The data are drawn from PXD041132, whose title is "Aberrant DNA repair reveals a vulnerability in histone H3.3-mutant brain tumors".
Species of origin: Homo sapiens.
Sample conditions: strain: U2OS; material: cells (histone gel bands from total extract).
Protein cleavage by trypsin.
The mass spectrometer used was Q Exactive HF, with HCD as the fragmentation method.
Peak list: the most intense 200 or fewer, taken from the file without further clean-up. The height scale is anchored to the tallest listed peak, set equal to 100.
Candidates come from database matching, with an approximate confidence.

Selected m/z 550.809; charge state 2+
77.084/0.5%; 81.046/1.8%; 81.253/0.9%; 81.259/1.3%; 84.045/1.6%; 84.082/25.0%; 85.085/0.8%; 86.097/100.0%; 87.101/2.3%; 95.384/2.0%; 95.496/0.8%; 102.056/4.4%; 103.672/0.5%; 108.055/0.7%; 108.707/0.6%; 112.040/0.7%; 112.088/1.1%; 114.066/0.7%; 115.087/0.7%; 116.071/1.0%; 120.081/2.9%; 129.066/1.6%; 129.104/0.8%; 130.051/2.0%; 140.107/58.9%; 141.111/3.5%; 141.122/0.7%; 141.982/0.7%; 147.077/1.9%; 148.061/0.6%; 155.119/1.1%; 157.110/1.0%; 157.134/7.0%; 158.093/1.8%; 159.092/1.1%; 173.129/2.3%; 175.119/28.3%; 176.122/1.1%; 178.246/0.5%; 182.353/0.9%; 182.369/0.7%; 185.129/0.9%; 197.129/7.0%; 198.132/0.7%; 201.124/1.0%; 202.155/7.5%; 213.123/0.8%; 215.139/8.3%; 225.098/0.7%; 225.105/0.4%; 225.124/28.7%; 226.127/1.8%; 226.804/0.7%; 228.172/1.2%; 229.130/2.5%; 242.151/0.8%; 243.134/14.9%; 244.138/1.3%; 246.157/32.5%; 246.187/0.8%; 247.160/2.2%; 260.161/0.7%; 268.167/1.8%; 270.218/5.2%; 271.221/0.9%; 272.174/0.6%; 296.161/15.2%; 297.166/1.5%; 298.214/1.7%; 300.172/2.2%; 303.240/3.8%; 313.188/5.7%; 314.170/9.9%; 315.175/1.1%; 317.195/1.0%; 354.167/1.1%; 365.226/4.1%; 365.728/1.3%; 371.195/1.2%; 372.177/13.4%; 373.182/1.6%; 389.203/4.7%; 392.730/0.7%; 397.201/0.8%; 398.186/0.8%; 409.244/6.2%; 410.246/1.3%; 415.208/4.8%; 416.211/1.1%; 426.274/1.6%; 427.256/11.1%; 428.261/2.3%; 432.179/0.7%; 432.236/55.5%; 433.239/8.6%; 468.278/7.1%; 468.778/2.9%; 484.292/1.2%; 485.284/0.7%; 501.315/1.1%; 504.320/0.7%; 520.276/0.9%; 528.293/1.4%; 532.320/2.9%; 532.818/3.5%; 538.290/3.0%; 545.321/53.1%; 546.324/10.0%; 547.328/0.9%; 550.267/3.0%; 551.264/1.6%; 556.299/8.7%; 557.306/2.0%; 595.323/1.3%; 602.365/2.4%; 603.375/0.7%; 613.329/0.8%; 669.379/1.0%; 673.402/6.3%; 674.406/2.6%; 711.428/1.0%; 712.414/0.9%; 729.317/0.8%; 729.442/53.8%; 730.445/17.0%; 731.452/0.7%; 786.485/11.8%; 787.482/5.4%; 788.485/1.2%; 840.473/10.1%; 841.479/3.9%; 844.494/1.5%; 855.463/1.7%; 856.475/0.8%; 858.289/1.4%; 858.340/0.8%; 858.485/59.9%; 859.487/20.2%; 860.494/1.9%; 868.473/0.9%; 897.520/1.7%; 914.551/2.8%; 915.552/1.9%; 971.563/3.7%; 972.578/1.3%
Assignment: ELEVK(+56.03)RDR, 0.40; or ELEK(+56.03)VRDR, 0.15
The peaks leave doubt about the order of one residue pair.
Precursor neutral mass: 1099.603 Da
Ion assignments (best match):
ion	m/z
y1	175.119
y5	729.442
y5 2+	365.226
y6	858.485
y7	971.563
b2	243.134
b3	372.177
y1-H2O	157.110
y1-NH3	158.093
y5-H2O	711.428
y5-NH3	712.414
y6-H2O	840.473
b2-H2O	225.124
b3-H2O	354.167
a1	102.056
a2	215.139
immonium E-H2O	84.045
immonium L/I	86.097
immonium R-NH3	112.088
immonium L/I isotope	87.101
y1 isotope	176.122
b2-H2O isotope	226.127
b2 isotope	244.138
y5 2+ isotope	365.728
b3 isotope	373.182
y5 isotope	730.445
y5 2nd isotope	731.452
y6-H2O isotope	841.479
y6 isotope	859.487
y6 2nd isotope	860.494